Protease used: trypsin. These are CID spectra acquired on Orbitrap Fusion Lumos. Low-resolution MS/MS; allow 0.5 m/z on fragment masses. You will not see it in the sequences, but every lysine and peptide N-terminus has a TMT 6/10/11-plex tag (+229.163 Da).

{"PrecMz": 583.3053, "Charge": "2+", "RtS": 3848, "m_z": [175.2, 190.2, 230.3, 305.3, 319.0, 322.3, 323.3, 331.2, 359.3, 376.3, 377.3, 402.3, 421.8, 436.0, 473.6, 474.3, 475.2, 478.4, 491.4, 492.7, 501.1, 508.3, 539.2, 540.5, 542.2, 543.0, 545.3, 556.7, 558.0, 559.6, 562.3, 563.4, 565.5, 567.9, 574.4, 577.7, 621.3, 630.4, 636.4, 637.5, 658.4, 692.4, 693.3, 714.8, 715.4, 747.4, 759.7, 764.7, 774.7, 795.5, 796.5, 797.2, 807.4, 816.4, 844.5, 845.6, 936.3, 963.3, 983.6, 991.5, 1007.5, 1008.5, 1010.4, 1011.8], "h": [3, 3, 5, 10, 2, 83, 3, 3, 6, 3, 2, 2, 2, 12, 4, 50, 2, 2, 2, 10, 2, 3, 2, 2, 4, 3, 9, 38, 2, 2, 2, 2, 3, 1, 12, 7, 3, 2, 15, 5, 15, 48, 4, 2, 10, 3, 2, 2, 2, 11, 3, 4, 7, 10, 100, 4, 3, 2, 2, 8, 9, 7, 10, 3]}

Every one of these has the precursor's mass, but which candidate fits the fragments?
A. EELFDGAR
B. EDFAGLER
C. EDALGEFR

Option C. b and y ions matched: 5 for A, 8 for B and 13 for C.

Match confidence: 99%
Fragment assignments:
ion	m/z
y1	175.2
y2-NH3	305.3
y2	322.3
a1	331.2
b1	359.3
b2	474.3
b2 M+1	475.2
y4-NH3	491.4
y4	508.3
b3	545.3
p-H2O^2	574.4
y5	621.3
b4	658.4
y6	692.4
y6 M+1	693.3
b5	715.4
y7	807.4
a6	816.4
b6	844.5
b6 M+1	845.6
b7	991.5